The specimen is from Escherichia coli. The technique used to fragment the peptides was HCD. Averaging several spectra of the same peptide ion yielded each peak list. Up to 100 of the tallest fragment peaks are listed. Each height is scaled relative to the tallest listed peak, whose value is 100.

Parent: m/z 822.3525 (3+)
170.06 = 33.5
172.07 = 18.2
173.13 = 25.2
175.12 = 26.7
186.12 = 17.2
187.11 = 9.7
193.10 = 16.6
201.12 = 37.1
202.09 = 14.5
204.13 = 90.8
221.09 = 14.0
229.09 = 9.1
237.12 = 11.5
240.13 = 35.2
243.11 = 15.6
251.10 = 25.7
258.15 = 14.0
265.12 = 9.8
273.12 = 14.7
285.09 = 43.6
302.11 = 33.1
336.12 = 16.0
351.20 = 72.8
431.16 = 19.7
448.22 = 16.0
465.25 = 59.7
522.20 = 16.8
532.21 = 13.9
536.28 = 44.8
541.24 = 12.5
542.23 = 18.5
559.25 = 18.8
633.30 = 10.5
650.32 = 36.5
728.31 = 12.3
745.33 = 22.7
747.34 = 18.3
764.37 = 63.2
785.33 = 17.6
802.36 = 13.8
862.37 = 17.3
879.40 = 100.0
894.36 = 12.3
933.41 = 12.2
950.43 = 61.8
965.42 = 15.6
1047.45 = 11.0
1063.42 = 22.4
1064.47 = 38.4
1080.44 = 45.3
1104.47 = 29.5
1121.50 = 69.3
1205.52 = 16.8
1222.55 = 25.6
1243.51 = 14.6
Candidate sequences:
1. WDEKWGYDYTGNADNNANFGK, probability 0.99
Calculated monoisotopic mass: 2464.0356 Da
From protein: Maltoporin (lamB, P02943)
Residues whose order the peaks leave open: W1-D2, G11-N12, G20-K21
Fragment annotation:
y2: 204.13
y3: 351.20
y4: 465.25
y5: 536.28
y6: 650.32
y7: 764.37
y8: 879.40
y9: 950.43
y11: 1121.50
y12: 1222.55
b2: 302.11
b3: 431.16
b4: 559.25
b5: 745.33
b6: 802.36
b7: 965.42
b8: 1080.44
b9: 1243.51
y2-H2O: 186.12
y2-NH3: 187.11
y4-NH3: 448.22
y6-NH3: 633.30
y7-NH3: 747.34
y8-NH3: 862.37
y9-NH3: 933.41
y10-NH3: 1047.45
y11-NH3: 1104.47
y12-NH3: 1205.52
b4-H2O: 541.24
b4-NH3: 542.23
b5-NH3: 728.31
b6-NH3: 785.33
b8-NH3: 1063.42
b8-NH3++: 532.21
internal-GN: 172.07
internal-GY-CO: 193.10
internal-GY: 221.09
internal-NN: 229.09
internal-YT-CO: 237.12
internal-EK-H2O: 240.13
internal-GNA: 243.11
internal-EK: 258.15
internal-YT: 265.12
internal-TGN: 273.12
internal-GYD: 336.12
internal-WGYD: 522.20